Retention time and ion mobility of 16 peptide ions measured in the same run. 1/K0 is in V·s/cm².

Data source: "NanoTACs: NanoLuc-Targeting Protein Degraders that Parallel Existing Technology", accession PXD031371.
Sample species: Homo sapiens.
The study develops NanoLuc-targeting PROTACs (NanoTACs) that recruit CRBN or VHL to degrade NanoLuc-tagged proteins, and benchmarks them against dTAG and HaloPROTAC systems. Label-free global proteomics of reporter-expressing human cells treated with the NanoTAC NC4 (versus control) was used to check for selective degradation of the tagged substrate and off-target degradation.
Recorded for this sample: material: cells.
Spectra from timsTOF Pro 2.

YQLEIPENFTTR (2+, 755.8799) RT 87.2 min; 1/K0 = 0.998
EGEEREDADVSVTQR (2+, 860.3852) RT 37.8 min; 1/K0 = 1.019
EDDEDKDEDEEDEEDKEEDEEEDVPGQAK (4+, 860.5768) RT 49.7 min; 1/K0 = 0.934
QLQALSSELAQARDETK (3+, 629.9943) RT 67.8 min; 1/K0 = 0.891
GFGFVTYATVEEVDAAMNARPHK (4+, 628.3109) RT 98.6 min; 1/K0 = 0.875
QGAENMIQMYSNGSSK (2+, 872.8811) RT 64.8 min; 1/K0 = 1.056
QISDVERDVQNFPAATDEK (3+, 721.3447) RT 74.3 min; 1/K0 = 0.858
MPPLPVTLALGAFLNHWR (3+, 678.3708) RT 116.9 min; 1/K0 = 0.964
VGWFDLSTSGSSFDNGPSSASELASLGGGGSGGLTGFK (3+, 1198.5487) RT 109.9 min; 1/K0 = 1.302
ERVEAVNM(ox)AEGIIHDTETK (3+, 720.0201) RT 65.9 min; 1/K0 = 0.950
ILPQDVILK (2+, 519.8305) RT 75.7 min; 1/K0 = 0.857
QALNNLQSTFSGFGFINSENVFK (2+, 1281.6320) RT 109.0 min; 1/K0 = 1.321
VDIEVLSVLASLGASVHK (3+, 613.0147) RT 110.5 min; 1/K0 = 0.918
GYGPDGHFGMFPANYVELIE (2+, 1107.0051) RT 109.3 min; 1/K0 = 1.186
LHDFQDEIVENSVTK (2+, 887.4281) RT 67.2 min; 1/K0 = 1.072
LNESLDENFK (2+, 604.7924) RT 56.6 min; 1/K0 = 0.895